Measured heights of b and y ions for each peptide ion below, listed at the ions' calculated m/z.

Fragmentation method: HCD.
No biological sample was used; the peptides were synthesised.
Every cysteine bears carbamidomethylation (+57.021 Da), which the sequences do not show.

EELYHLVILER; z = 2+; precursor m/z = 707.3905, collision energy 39
moz 175.1190 intensity 51.0 label y1
moz 259.0925 intensity 84.0 label b2
moz 304.1616 intensity 8.0 label y2
moz 372.1765 intensity 16.0 label b3
moz 417.2456 intensity 13.0 label y3
moz 440.2742 intensity 23.0 label y7²⁺
moz 521.8058 intensity 3.0 label y8²⁺
moz 530.3297 intensity 33.0 label y4
moz 535.2399 intensity 1.0 label b4
moz 629.3981 intensity 83.0 label y5
moz 672.2988 intensity 9.0 label b5
moz 742.4822 intensity 100.0 label y6
moz 785.3828 intensity 6.0 label b6
moz 879.5411 intensity 68.0 label y7
moz 884.4512 intensity 3.0 label b7
moz 997.5353 intensity 1.0 label b8
moz 1042.6044 intensity 27.0 label y8
moz 1155.6885 intensity 8.0 label y9

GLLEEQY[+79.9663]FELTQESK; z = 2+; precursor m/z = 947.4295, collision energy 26
moz 147.1128 intensity 13.0 label y1
moz 171.1128 intensity 32.0 label b2
moz 234.1448 intensity 43.0 label y2
moz 284.1969 intensity 58.0 label b3
moz 363.1874 intensity 10.0 label y3
moz 413.2395 intensity 34.0 label b4
moz 491.2460 intensity 46.0 label y4
moz 542.2820 intensity 18.0 label b5
moz 592.2937 intensity 94.0 label y5
moz 670.3406 intensity 11.0 label b6
moz 676.7921 intensity 12.0 label y10²⁺
moz 705.3777 intensity 87.0 label y6
moz 741.3134 intensity 38.0 label y11²⁺
moz 805.8347 intensity 37.0 label y12²⁺
moz 834.4203 intensity 45.0 label y7
moz 862.3768 intensity 98.0 label y13²⁺
moz 913.3703 intensity 16.0 label b7
moz 981.4888 intensity 73.0 label y8
moz 1189.4813 intensity 12.0 label b9
moz 1224.5184 intensity 100.0 label y9
moz 1302.5653 intensity 12.0 label b10
moz 1352.5770 intensity 58.0 label y10
moz 1481.6196 intensity 47.0 label y11
moz 1610.6622 intensity 29.0 label y12

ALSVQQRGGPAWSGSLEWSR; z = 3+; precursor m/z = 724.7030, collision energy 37
moz 175.1190 intensity 25.0 label y1
moz 185.1284 intensity 34.0 label b2
moz 262.1510 intensity 8.0 label y2
moz 272.1605 intensity 19.0 label b3
moz 448.2303 intensity 33.0 label y3
moz 577.2729 intensity 23.0 label y4
moz 690.3569 intensity 14.0 label y5
moz 773.3815 intensity 10.0 label y14²⁺
moz 777.3890 intensity 17.0 label y6
moz 783.4471 intensity 6.0 label b7
moz 834.4105 intensity 58.0 label y7
moz 837.4108 intensity 12.0 label y15²⁺
moz 897.4901 intensity 16.0 label b9
moz 901.4401 intensity 41.0 label y16²⁺
moz 921.4424 intensity 82.0 label y8
moz 950.9742 intensity 23.0 label y17²⁺
moz 994.4903 intensity 100.0 label y18²⁺
moz 999.4951 intensity 4.0 label b19²⁺
moz 1065.5800 intensity 22.0 label b11
moz 1107.5217 intensity 29.0 label y9
moz 1178.5588 intensity 6.0 label y10
moz 1275.6117 intensity 7.0 label y11
moz 1332.6332 intensity 5.0 label y12
moz 1389.6545 intensity 10.0 label y13

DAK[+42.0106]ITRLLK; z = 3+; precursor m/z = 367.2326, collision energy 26
moz 147.1128 intensity 34.0 label y1
moz 187.0713 intensity 16.0 label b2
moz 260.1969 intensity 12.0 label y2
moz 315.7185 intensity 24.0 label y5²⁺
moz 357.1768 intensity 6.0 label b3
moz 372.2605 intensity 100.0 label y6²⁺
moz 457.3133 intensity 85.0 label y7²⁺
moz 492.8318 intensity 18.0 label y8²⁺
moz 630.4297 intensity 46.0 label y5
moz 743.5138 intensity 19.0 label y6

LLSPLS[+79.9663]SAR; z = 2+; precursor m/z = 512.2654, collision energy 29
moz 175.1190 intensity 13.0 label y1
moz 227.1754 intensity 90.0 label b2
moz 246.1561 intensity 16.0 label y2
moz 314.2074 intensity 30.0 label b3
moz 355.6653 intensity 100.0 label y6²⁺
moz 399.1813 intensity 47.0 label y7²⁺
moz 500.1865 intensity 18.0 label y4
moz 710.3233 intensity 78.0 label y6
moz 797.3553 intensity 79.0 label y7
moz 910.4394 intensity 10.0 label y8

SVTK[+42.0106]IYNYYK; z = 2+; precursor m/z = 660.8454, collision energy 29
moz 147.1128 intensity 19.0 label y1
moz 187.1077 intensity 40.0 label b2
moz 288.1554 intensity 10.0 label b3
moz 310.1761 intensity 18.0 label y2
moz 458.2609 intensity 8.0 label b4
moz 473.2395 intensity 15.0 label y3
moz 517.2713 intensity 15.0 label y7²⁺
moz 567.7951 intensity 58.0 label y8²⁺
moz 571.3450 intensity 2.0 label b5
moz 587.2824 intensity 23.0 label y4
moz 750.3457 intensity 84.0 label y5
moz 863.4298 intensity 100.0 label y6
moz 1033.5353 intensity 32.0 label y7
moz 1134.5830 intensity 88.0 label y8